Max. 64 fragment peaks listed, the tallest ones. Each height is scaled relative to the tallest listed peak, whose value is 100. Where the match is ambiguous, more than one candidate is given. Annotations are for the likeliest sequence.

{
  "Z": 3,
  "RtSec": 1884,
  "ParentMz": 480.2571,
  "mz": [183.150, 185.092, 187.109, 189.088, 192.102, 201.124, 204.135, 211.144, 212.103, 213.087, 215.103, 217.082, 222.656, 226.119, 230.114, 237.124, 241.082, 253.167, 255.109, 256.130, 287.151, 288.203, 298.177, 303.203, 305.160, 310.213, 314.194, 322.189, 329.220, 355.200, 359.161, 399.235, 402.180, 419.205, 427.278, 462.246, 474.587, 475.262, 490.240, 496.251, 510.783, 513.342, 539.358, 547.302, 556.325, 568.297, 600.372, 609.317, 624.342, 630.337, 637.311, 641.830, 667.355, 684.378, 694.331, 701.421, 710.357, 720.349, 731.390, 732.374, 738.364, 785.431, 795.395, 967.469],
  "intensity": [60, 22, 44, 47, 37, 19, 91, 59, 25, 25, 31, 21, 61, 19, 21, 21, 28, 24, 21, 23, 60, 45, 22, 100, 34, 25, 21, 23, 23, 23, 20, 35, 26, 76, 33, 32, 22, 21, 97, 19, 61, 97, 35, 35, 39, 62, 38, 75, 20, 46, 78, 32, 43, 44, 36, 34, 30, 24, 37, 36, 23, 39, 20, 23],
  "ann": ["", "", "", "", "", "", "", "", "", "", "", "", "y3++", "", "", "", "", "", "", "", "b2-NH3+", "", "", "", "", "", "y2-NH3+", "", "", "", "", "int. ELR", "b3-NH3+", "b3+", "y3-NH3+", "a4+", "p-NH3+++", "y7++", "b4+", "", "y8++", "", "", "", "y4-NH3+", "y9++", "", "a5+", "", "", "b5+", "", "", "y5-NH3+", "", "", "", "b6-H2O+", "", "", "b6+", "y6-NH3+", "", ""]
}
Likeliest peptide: FRDAFTQELRR
Certainty: 0.99
Modified residues: none | Chemical formula: C63H99N21O18 | Theoretical neutral mass: 1437.7477 Da | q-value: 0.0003 | Protein: Protein NCBP2AS2 (NCBP2AS2, Q69YL0) | Species: Homo sapiens | Measured neutral mass: 1437.749 Da | Residues whose order the peaks leave open: F1-R2, Q7-E8, L9-R11

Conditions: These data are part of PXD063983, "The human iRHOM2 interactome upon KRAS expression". The biological source of the sample is Homo sapiens. Experimental condition: material: cells (anti-HA immunoprecipitate); genotype: empty vector; treatment: GFP control; medium: DMEM high glucose with 10% FBS; extract: anti-HA pull-down, on-bead tryptic digest. Enzymatic digestion was performed using trypsin. Instrument: Q Exactive (fragmentation by HCD).